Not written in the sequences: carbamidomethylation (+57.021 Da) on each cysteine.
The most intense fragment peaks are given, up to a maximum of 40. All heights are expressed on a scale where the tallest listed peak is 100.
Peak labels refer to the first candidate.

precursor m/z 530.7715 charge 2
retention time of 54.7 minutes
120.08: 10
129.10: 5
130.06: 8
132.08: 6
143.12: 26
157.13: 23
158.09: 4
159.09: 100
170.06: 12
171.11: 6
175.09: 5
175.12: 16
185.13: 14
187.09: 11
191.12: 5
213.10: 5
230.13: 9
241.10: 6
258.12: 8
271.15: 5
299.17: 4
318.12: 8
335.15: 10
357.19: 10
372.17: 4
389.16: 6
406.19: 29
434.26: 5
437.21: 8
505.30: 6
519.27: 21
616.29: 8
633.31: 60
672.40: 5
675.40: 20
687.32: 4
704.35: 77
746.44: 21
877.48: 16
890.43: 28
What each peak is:
175.12,y1 +R
335.15,y2 +C
406.19,y3 +A
519.27,y4 +L
633.31,y5 +N
704.35,y6 +A
890.43,y7 +W
171.11,b2 +GL
357.19,b3 +W
158.09,y1-NH3
318.12,y2-NH3
389.16,y3-NH3
616.29,y5-NH3
687.32,y6-NH3
437.21,y7-NH3++
143.12,a2
157.13,int(LA-CO)
185.13,int(LA)
230.13,int(WA-CO)
258.12,int(WA)
299.17,int(ANL)
372.17,int(WAN)
159.09,immonium W
Best candidate: GLWANLACR (prob. 0.99)
PTMs: only the fixed ones
Formula: C46H73N15O12S
Error: +0.1 ppm
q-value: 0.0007
Precursor neutral mass: 1059.528 Da
Order not shown by the fragments: G1-L2

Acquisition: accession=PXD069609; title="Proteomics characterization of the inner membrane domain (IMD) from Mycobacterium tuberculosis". Sample origin: Mycobacterium tuberculosis TBR27. Conditions of this sample: material: inner membrane domain fraction; medium: Middlebrook 7H9 with OADC. Cleavage enzyme: trypsin. The instrument was Q Exactive.